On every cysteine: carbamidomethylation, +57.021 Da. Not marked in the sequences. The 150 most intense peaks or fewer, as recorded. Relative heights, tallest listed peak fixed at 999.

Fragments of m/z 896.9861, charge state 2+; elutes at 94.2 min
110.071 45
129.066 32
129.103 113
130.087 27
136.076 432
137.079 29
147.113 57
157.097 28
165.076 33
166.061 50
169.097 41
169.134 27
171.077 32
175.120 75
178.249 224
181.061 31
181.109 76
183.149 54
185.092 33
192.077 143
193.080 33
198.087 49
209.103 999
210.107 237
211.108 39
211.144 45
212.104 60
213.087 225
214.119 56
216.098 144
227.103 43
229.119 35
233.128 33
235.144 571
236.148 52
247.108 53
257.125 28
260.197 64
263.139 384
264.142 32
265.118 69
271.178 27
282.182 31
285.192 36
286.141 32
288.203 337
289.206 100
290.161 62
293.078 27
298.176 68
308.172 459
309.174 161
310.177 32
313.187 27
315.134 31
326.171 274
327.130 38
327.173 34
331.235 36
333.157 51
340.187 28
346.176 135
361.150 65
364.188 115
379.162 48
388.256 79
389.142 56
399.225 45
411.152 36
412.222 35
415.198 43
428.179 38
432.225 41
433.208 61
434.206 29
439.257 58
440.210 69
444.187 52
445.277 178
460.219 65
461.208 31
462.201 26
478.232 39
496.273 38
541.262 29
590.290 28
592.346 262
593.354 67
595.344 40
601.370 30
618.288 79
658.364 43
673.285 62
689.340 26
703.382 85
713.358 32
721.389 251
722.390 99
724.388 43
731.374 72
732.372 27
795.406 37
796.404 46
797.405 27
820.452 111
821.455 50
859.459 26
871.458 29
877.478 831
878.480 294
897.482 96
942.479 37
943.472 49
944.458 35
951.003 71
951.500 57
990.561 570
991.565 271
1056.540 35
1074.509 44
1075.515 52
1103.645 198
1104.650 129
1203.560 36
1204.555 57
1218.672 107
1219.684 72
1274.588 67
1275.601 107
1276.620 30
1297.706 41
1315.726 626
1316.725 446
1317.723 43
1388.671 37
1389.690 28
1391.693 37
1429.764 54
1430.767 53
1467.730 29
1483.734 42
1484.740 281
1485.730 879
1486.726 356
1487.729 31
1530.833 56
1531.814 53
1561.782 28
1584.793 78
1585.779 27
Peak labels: 147.113 [y1] | 260.197 [y2] | 331.235 [y3] | 388.256 [y4] | 445.277 [y5] | 592.346 [y6] | 721.389 [y7] | 820.452 [y8] | 877.478 [y9] | 990.561 [y10] | 1103.645 [y11] | 1218.672 [y12] | 1315.726 [y13] | 658.364 [y13²⁺] | 1429.764 [y14] | 1530.833 [y15] | 263.139 [b2] | 364.188 [b3] | 478.232 [b4] | 129.103 [y1-H2O] | 130.087 [y1-NH3] | 703.382 [y7-H2O] | 859.459 [y9-H2O] | 1297.706 [y13-H2O] | 346.176 [b3-H2O] | 460.219 [b4-H2O] | 461.208 [b4-NH3] | 673.285 [b6-NH3] | 1388.671 [b13-NH3] | 235.144 [a2] | 129.066 [int. GA] | 185.092 [int. PD-CO] | 198.087 [int. TN-H2O] | 212.104 [int. NP] | 213.087 [int. PD] | 216.098 [int. TN] | 229.119 [int. DI] | 247.108 [int. YT-H2O] | 265.118 [int. YT] | 286.141 [int. GVE] | 326.171 [int. PDI] | 327.130 [int. NPD] | 333.157 [int. FGGA] | 361.150 [int. YTN-H2O] | 379.162 [int. YTN] | 399.225 [int. DIIG] | 428.179 [int. TNPD] | 433.208 [int. GVEF] | 439.257 [int. PDII] | 496.273 [int. PDIIG] | 595.344 [int. PDIIGV] | 136.076 [imm. Y] | 137.079 [imm. Y M+1] | 236.148 [a2 M+1] | 264.142 [b2 M+1] | 327.173 [int. PDI M+1] | 593.354 [y6 M+1] | 722.390 [y7 M+1] | 821.455 [y8 M+1] | 878.480 [y9 M+1] | 991.565 [y10 M+1] | 1104.650 [y11 M+1] | 1219.684 [y12 M+1] | 1316.725 [y13 M+1] | 1317.723 [y13 M+2] | 1430.767 [y14 M+1]
First choice: VYTNPDIIGVEFGGALK
Est. probability: 0.90
Next best: none
Modifications: none | Precursor error: +9.4 ppm | Bonds covered: 15 of 16 | Measured neutral mass: 1791.958 Da | Order not shown by the fragments: V1-Y2
Likely co-fragmented peptide: GVGVITPYPEIGIDVDKESDLELAR (3+), giving 157.097 [b2] | 175.120 [y1] | 214.119 [b3] | 313.187 [b4] | 601.370 [y5] | 1389.690 [y12]

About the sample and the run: The sample originates from Moorella thermoacetica ATCC 39073. The sample: strain: ATCC 39073. For digestion, trypsin was used. Acquisition: HCD on Orbitrap Fusion Lumos.